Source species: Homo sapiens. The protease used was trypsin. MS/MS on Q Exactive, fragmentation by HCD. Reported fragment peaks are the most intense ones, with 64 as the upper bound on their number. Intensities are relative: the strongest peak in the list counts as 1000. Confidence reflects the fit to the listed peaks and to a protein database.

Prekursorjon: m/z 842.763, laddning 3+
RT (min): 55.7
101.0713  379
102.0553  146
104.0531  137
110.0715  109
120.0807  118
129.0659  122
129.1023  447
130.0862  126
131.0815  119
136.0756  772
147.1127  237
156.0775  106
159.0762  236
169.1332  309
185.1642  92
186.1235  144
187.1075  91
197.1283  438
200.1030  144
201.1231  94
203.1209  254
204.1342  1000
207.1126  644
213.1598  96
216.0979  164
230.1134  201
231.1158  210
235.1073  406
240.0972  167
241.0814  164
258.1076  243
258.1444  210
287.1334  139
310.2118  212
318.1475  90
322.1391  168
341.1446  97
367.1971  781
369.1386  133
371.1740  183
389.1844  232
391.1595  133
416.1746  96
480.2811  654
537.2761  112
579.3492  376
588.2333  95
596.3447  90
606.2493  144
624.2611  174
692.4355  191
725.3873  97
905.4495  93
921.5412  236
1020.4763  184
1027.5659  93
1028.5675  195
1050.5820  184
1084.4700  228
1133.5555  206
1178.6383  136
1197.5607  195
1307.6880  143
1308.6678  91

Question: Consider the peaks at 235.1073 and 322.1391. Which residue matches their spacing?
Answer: The separation is 87.0318, consistent with serine (S) at residue mass 87.0320.

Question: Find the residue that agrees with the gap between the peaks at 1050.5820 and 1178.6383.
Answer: A gap of 128.0563 fits glutamine (Q), residue mass 128.0586.

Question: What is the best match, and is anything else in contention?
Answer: AYSSSQPVISAQEQETQIVLYGK
Certainty: very high

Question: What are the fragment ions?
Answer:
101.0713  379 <imm Q>
102.0553  146 <imm E>
104.0531  137 <none>
110.0715  109 <none>
120.0807  118 <none>
129.0659  122 <none>
129.1023  447 <y1-H2O>
130.0862  126 <y1-NH3>
131.0815  119 <internal SA-CO>
136.0756  772 <imm Y>
147.1127  237 <y1>
156.0775  106 <none>
159.0762  236 <internal SA>
169.1332  309 <internal PV-CO>
185.1642  92 <internal VI-CO>
186.1235  144 <y2-H2O>
187.1075  91 <y2-NH3>
197.1283  438 <internal PV>
200.1030  144 <internal AQ>
201.1231  94 <internal IS>
203.1209  254 <none>
204.1342  1000 <y2>
207.1126  644 <a2>
213.1598  96 <internal VI>
216.0979  164 <internal SQ>
230.1134  201 <internal TQ>
231.1158  210 <none>
235.1073  406 <b2>
240.0972  167 <internal QE-H2O>
241.0814  164 <none>
258.1076  243 <internal QE>
258.1444  210 <none>
287.1334  139 <internal SAQ>
310.2118  212 <internal PVI>
318.1475  90 <none>
322.1391  168 <b3>
341.1446  97 <none>
367.1971  781 <y3>
369.1386  133 <none>
371.1740  183 <none>
389.1844  232 <none>
391.1595  133 <b4-H2O>
416.1746  96 <internal SAQE>
480.2811  654 <y4>
537.2761  112 <none>
579.3492  376 <y5>
588.2333  95 <none>
596.3447  90 <none>
606.2493  144 <b6-H2O>
624.2611  174 <b6>
692.4355  191 <y6>
725.3873  97 <none>
905.4495  93 <none>
921.5412  236 <y8>
1020.4763  184 <none>
1027.5659  93 <none>
1028.5675  195 <none>
1050.5820  184 <y9>
1084.4700  228 <none>
1133.5555  206 <none>
1178.6383  136 <y10>
1197.5607  195 <none>
1307.6880  143 <y11>
1308.6678  91 <none>

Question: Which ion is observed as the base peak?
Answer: m/z: 204.1342 | Ion: y2 | Description: the last 2 residues (GK), charge 1+

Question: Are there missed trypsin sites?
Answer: Zero missed sites.

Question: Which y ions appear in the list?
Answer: y1, y2, y3, y4, y5, y6, y8, y9, y10 and y11.

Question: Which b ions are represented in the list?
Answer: b2, b3 and b6.